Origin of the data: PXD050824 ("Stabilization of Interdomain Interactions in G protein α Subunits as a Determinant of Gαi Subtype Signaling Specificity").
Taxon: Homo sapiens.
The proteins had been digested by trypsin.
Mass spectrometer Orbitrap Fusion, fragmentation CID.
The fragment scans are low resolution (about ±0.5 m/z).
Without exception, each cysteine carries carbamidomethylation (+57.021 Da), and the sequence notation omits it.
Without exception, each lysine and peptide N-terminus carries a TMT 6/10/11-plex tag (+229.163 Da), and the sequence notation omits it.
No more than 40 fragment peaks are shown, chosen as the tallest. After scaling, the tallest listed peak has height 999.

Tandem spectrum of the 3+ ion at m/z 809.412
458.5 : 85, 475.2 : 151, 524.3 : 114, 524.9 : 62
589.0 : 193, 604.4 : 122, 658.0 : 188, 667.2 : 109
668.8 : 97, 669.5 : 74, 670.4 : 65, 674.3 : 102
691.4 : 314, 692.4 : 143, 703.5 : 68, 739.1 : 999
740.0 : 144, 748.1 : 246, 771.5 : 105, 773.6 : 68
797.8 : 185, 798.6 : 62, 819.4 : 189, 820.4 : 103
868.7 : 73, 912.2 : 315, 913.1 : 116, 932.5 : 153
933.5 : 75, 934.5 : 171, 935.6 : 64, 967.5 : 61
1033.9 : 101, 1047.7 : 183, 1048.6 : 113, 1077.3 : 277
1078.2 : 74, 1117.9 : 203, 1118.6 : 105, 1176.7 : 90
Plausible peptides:
* QIGAATYIECSALQSENSVR, probability 99%
Modified residues: only the fixed ones
Chemical formula: C99[13C]4H169N28[15N]O36S
Cleavages seen: 12 of 19
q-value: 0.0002
Protein: Rho-related GTP-binding protein RhoE (RND3, P61587)
Organism: Homo sapiens
Peak identities:
* 739.1 = b12-H2O++
* 912.2 = b15++
* 691.4 = y6
* 1077.3 = b18++
* 748.1 = b12++
* 819.4 = y7
* 1047.7 = b8
* 934.5 = b7
* 932.5 = y8
* 475.2 = y4
* 692.4 = y6 M+1
* 604.4 = y5
* 1048.6 = b8 M+1
* 771.5 = b6
* 820.4 = y7 M+1
* 674.3 = y6-NH3
* 1033.9 = b17++
* 668.8 = b10++
* 1176.7 = b9
* 933.5 = y8 M+1
* 868.7 = b14++
* 703.5 = b11-H2O++
* 935.6 = b7 M+1
* 967.5 = b16-H2O++